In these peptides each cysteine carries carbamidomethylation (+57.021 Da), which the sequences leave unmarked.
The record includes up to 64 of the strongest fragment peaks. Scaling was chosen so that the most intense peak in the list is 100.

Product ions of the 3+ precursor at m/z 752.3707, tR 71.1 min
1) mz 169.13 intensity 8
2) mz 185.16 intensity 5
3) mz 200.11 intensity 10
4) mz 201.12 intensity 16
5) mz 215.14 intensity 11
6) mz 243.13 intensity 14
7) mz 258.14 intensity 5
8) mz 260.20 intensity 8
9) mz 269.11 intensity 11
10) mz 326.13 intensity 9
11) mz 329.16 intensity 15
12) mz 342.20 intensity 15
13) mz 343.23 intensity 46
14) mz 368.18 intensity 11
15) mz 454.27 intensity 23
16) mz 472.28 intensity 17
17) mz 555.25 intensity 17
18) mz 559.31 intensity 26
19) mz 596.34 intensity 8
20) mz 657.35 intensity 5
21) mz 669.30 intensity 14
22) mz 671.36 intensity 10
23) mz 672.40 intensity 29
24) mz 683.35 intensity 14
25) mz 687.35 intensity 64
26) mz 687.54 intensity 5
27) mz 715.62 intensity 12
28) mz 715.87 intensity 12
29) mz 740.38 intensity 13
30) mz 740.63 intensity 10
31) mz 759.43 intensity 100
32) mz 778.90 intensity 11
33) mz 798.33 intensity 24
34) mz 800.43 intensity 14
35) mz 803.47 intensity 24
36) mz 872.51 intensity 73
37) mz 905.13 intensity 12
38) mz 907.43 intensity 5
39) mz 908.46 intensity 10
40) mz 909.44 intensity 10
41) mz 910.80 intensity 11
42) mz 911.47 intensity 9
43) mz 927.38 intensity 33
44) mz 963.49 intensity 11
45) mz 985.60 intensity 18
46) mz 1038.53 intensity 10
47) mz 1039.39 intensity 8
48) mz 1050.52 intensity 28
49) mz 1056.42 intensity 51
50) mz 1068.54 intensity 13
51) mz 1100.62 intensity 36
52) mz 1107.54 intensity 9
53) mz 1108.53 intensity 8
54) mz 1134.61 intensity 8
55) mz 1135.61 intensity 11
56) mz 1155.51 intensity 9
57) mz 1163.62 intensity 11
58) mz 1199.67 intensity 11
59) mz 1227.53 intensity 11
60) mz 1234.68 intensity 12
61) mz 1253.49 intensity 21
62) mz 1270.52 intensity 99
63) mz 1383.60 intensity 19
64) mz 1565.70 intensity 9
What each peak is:
* 200.11 = b1+
* 201.12 = internal LS
* 329.16 = b2+
* 342.20 = internal DIL
* 343.23 = y3+
* 454.27 = y4-H2O+
* 472.28 = y4+
* 555.25 = b4+
* 559.31 = y5+
* 669.30 = b5+
* 672.40 = y6+
* 759.43 = y7+
* 798.33 = b6+
* 872.51 = y8+
* 927.38 = b7+
* 985.60 = y9+
* 1039.39 = b8-NH3+
* 1056.42 = b8+
* 1100.62 = y10+
* 1155.51 = b9+
* 1199.67 = y11+
* 1253.49 = b10-NH3+
* 1270.52 = b10+
* 1383.60 = b11+
* 1565.70 = b13-H2O+
Peptide candidates:
  (+43.01)-REPENEEEVDILSLSEPVK (prob. 99%)
Modifications: carbamylation on the N-terminus
Elemental formula: C95H155N25O38
Monoisotopic mass: 2254.0965 Da
Precursor mass error: -2.8 ppm
Cleavages seen: 15 of 18
From protein: YEATS domain-containing protein 2 (YEATS2, Q9ULM3)
Precursor neutral mass: 2254.090 Da
Residues the ladder does not order: P3-E4, P17-K19

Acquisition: The sample analysed here came from Homo sapiens. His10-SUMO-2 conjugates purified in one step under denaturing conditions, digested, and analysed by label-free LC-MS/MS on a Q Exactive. Sample conditions: strain: U2OS; treatment: hydroxyurea; time: 24 h; extract: His10-SUMO-2 conjugate purification (denaturing). The digest was prepared with trypsin. Dissociation method: HCD.